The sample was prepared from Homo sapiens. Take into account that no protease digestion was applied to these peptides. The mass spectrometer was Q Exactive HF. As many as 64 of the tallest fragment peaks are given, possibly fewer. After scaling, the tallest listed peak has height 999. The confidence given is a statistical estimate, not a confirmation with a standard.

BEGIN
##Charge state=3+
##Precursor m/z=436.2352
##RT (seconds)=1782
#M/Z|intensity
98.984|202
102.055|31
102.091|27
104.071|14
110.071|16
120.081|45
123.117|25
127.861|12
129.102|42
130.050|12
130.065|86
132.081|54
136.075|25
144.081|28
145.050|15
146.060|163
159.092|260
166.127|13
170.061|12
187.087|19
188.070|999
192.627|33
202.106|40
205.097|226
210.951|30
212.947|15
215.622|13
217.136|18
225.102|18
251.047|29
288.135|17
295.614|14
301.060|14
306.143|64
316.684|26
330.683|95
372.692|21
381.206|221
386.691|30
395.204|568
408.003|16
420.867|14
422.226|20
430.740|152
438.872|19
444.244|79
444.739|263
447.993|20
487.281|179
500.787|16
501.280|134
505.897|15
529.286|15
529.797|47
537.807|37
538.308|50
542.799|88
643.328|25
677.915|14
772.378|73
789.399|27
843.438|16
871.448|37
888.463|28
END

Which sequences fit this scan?
RARFEEVLTW, confident

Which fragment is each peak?
imm E: 102.055
imm F: 120.081
imm W: 159.092
y1-H2O: 187.087
b3(2+): 192.627
y1: 205.097
y2-H2O: 288.135
y2: 306.143
b5(2+): 330.683
b6-NH3(2+): 386.691
b6(2+): 395.204
b7(2+): 444.739
b8(2+): 501.280
b9-H2O(2+): 542.799
b5-NH3: 643.328
b6-NH3: 772.378
b6: 789.399
b7-NH3: 871.448
b7: 888.463